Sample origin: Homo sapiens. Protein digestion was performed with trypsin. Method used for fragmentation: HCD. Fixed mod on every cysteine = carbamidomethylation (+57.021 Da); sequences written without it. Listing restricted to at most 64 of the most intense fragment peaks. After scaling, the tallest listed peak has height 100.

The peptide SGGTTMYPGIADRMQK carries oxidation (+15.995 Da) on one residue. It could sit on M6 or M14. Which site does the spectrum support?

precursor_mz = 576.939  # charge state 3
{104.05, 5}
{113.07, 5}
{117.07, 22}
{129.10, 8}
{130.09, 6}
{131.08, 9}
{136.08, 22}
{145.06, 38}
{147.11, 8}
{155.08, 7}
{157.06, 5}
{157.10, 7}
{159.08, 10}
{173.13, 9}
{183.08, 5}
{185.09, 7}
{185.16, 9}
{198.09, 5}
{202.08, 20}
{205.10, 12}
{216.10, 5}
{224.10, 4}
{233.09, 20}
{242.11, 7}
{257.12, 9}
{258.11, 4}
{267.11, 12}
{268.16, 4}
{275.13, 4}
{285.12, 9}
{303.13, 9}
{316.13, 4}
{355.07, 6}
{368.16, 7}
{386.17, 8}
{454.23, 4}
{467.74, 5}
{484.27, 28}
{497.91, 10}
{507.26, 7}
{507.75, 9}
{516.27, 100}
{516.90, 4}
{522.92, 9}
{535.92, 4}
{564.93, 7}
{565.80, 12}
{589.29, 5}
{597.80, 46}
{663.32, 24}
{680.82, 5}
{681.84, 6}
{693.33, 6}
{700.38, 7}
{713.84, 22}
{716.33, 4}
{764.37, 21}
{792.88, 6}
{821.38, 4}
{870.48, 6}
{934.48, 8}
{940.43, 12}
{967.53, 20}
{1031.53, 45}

So it is M14: SGGTTMYPGIADRM(ox)QK. A fit to y9++ at 516.27, y10++ at 597.80 and y9 at 1031.53 is obtained with M14 and not with M6.

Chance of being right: 99%
Ions assigned: y1 (147.11), y5 (693.33), y6 (764.37), y8 (934.48), y8++ (467.74), y9 (1031.53), y9++ (516.27), y10++ (597.80), y11++ (663.32), y12++ (713.84), y14++ (792.88), y15++ (821.38), b2 (145.06), b3 (202.08), b4 (303.13), y1-H2O (129.10), y1-NH3 (130.09), y6-CH4SO (700.38), y9-CH4SO (967.53), y9-CH4SO++ (484.27), y9-H2O++ (507.26), y9-NH3++ (507.75), y10-CH4SO++ (565.80), y10-NH3++ (589.29), y12-CH4SO++ (681.84), b4-H2O (285.12), b5-H2O (386.17), a2 (117.07), a4 (275.13), int. GT-CO (131.08), int. PG (155.08), int. GT (159.08), int. GGT-H2O (198.09), int. TM-CO (205.10), int. GGT (216.10), int. TM (233.09), int. PGI (268.16), int. PGIAD (454.23), Imm-M (104.05), Imm-Y (136.08)